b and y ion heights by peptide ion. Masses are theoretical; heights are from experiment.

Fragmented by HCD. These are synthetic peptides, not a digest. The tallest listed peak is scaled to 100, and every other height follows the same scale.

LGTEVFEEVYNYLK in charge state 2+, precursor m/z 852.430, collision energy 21
147.113	20	y1
260.197	25	y2
272.160	5	b3
401.203	24	b4
423.260	20	y3
500.271	42	b5
537.303	27	y4
647.340	20	b6
700.366	46	y5
716.853	6	y11 2+
767.377	7	y12 2+
776.383	16	b7
799.435	29	y6
905.425	13	b8
928.477	38	y7
1004.494	23	b9
1057.520	48	y8
1167.557	12	b10
1204.589	100	y9
1281.600	8	b11
1303.657	23	y10
1432.699	5	y11
1444.663	11	b12
1557.747	6	b13

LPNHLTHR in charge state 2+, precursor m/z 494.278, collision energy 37
175.119	100	y1
211.144	9	b2
312.178	24	y2
332.188	62	y5 2+
389.209	28	y6 2+
413.226	77	y3
437.736	71	y7 2+
526.310	80	y4
663.369	79	y5
777.411	67	y6
874.464	35	y7

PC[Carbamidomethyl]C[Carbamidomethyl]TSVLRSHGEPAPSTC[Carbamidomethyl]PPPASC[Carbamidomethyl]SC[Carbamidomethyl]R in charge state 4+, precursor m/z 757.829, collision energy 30
175.119	1	y1
258.091	2	b2
419.171	9	y7 2+
462.208	1	b12 3+
467.697	39	y8 2+
494.559	1	b13 3+
516.224	100	y9 2+
518.238	8	b14 3+
519.169	1	b4
579.600	4	b16 3+
582.212	1	y4
596.239	5	y10 2+
599.776	1	b10 2+
613.282	5	b17 3+
669.244	4	y5
692.808	13	b12 2+
731.328	1	b20 3+
741.335	5	b13 2+
776.853	43	b14 2+
837.334	38	y7
868.896	6	b16 2+
919.420	10	b17 2+
934.387	41	y8
974.455	1	b8
999.435	24	b18 2+
1031.440	52	y9
1191.470	1	y10
1198.546	4	b10
1384.610	6	b12
1552.699	4	b14

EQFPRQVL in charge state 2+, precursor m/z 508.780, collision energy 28
132.102	16	y1
231.170	4	y2
258.108	28	b2
306.695	6	y5 2+
380.229	9	y6 2+
393.698	2	b6 2+
405.177	3	b3
443.233	1	b7 2+
444.259	1	y7 2+
515.330	10	y4
612.383	100	y5
658.331	1	b5
759.451	66	y6
786.389	6	b6
885.458	5	b7
887.510	1	y7

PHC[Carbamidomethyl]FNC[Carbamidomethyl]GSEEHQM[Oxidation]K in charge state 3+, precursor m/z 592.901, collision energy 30
147.113	11	y1
235.119	100	b2
294.148	13	y2
328.634	13	b5 2+
344.658	2	y5 2+
395.150	13	b3
408.649	7	b6 2+
409.179	2	y6 2+
422.207	11	y3
437.160	3	b7 2+
452.695	8	y7 2+
480.676	5	b8 2+
481.206	6	y8 2+
542.218	9	b4
545.197	3	b9 2+
559.266	19	y4
561.221	33	y9 2+
609.719	6	b10 2+
618.243	6	y10 2+
656.261	21	b5
678.248	7	b11 2+
688.308	15	y5
691.777	15	y11 2+
742.278	8	b12 2+
771.792	65	y12 2+
815.795	6	b13 2+
816.292	10	b6
817.351	17	y6
840.322	23	y13 2+
873.313	6	b7
904.383	19	y7
960.345	4	b8
961.404	21	y8
1089.388	2	b9
1121.435	9	y9
1218.430	8	b10
1235.478	8	y10

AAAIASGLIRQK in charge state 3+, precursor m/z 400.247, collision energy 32
143.081	100	b2
147.113	6	y1
214.119	29	b3
272.682	2	y4 2+
275.171	3	y2
327.203	3	b4
329.224	7	y5 2+
357.735	24	y6 2+
401.251	62	y7 2+
431.272	23	y3
436.769	71	y8 2+
493.311	15	y9 2+
528.830	10	y10 2+
542.293	1	b7
544.357	35	y4
564.348	3	y11 2+
655.377	2	b8
657.441	10	y5
714.462	42	y6
801.494	64	y7
872.531	77	y8
985.615	2	y9

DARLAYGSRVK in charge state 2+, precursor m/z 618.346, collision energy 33
147.113	15	y1
187.071	3	b2
343.172	5	b3
456.257	2	b4
495.759	10	b9 2+
525.314	3	y9 2+
545.294	5	b10 2+
546.336	3	y5
560.833	100	y10 2+
709.399	3	y6
780.436	5	y7
893.520	6	y8

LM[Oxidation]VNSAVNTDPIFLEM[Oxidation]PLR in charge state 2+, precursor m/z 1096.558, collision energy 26
175.119	7	y1
261.127	50	b2
360.195	26	b3
385.256	28	y3
474.238	22	b4
532.291	21	y4
632.307	24	b6
661.334	24	y5
731.374	24	y12 2+
731.376	24	b7
774.418	29	y6
921.486	36	y7
966.498	7	y17 2+
1061.493	19	b10
1131.623	100	y9
1246.650	38	y10
1347.698	44	y11
1461.741	83	y12
1560.809	45	y13
1718.878	22	y15

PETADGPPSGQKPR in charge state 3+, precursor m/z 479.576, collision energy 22
175.119	1	y1
227.103	44	b2
272.172	4	y2
293.177	3	y5 2+
328.150	10	b3
385.219	3	y7 2+
399.187	3	b4
400.267	2	y3
433.746	11	y8 2+
462.257	59	y9 2+
514.214	18	b5
519.770	22	y10 2+
528.325	2	y4
555.289	19	y11 2+
571.236	15	b6
585.347	5	y5
605.812	100	y12 2+
668.289	2	b7
670.334	20	y13 2+
672.379	6	y6
769.432	14	y7
923.506	1	y9
1037.453	1	b11

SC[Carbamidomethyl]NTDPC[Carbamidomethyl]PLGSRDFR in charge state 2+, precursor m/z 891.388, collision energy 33
175.119	3	y1
248.070	4	b2
322.187	40	y2
362.113	1	b3
437.214	1	y3
474.257	3	y8 2+
554.272	1	y9 2+
578.188	1	b5
602.798	100	y10 2+
737.369	1	y6
835.271	1	b7
947.506	2	y8
1204.589	2	y10
1460.589	10	b13

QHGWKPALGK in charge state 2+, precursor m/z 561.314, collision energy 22
204.134	23	y2
266.125	37	b2
317.218	8	y3
485.308	29	y5
488.262	20	b9 2+
497.285	88	y9 2+
509.226	7	b4
613.403	16	y6
637.320	6	b5
799.482	8	y7
856.504	100	y8